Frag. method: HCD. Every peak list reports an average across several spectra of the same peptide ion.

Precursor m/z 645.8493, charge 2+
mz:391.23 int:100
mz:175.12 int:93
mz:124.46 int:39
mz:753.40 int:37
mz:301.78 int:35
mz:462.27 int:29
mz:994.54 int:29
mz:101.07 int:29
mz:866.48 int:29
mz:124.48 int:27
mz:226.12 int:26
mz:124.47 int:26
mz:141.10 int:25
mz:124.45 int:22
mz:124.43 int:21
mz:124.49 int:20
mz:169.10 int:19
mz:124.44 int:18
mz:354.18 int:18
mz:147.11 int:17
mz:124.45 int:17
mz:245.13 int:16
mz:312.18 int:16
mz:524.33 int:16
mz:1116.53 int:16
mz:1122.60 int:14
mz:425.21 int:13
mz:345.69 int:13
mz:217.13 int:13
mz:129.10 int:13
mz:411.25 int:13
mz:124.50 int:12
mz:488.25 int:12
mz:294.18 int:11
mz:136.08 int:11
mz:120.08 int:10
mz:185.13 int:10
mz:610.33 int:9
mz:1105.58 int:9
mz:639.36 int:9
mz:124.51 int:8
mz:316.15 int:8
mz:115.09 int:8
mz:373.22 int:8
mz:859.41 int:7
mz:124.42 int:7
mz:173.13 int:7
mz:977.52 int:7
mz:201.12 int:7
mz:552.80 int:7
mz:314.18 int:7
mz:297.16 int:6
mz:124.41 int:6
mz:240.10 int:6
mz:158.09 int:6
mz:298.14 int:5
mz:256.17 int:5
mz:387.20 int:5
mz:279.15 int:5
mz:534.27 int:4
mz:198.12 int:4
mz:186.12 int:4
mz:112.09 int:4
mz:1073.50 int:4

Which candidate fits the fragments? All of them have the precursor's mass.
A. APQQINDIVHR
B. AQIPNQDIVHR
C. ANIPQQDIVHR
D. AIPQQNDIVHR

A, peptide APQQINDIVHR. Count the b and y ions that match: 13 for A, 6 for B, 7 for C and 8 for D.

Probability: 99%
Labelled peaks: 101.07 Q immonium, 112.09 R-NH3 immonium, 141.10 a2, 158.09 y1-NH3, 169.10 b2, 175.12 y1, 279.15 b3-H2O, 297.16 b3, 312.18 y2, 354.18 internal PQQ, 411.25 y3, 425.21 b4, 524.33 y4, 552.80 y9-H2O^2+, 610.33 y10^2+, 639.36 y5, 753.40 y6, 866.48 y7, 977.52 y8-NH3, 994.54 y8, 1105.58 y9-NH3, 1122.60 y9